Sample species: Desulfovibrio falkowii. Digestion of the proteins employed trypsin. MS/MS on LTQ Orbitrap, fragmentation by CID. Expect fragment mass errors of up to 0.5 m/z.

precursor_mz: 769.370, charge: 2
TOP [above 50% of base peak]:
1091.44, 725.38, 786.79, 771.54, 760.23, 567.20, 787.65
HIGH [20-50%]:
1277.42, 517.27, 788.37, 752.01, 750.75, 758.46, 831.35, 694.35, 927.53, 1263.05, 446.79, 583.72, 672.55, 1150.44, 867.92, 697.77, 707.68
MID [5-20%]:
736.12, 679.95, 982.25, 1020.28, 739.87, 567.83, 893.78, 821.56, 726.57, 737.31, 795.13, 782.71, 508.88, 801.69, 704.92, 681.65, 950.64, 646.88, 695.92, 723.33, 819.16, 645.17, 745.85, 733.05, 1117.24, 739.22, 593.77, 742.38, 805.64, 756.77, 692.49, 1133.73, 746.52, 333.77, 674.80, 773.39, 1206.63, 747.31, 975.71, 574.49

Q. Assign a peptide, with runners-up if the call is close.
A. LM[Oxidation]ADPYWQELQK
Assignment confidence: near certain

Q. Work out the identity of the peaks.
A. 517.27 [y4] | 645.17 [y5] | 831.35 [y6] | 1091.44 [y8] | 1206.63 [y9] | 1277.42 [y10] | 1150.44 [b9] | 760.23 [prec-18(2+)]

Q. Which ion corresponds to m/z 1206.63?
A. m/z 1206.63, ion y9, the last 9 residues (DPYWQELQK), charge 1+.

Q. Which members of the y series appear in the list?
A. y4, y5, y6, y8, y9 and y10.